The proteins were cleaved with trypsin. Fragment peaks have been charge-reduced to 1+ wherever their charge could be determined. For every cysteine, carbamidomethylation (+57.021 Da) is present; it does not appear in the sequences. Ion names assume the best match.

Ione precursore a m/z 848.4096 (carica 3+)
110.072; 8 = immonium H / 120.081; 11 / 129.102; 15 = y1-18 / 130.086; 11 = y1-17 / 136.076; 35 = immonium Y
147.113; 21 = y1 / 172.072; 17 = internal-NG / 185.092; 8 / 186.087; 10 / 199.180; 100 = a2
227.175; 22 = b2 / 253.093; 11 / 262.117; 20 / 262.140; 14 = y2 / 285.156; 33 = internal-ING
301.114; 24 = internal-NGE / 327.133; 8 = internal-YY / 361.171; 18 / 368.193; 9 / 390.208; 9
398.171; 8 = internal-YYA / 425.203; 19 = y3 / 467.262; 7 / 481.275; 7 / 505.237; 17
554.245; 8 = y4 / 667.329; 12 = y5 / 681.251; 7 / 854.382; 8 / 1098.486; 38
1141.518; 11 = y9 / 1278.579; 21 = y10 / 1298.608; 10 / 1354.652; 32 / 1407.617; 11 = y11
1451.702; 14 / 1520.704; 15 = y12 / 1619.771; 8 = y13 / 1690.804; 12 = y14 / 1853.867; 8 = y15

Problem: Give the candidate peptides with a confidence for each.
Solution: LINGEYYAVIEHCNTVLEYDK
Confidence: 0.99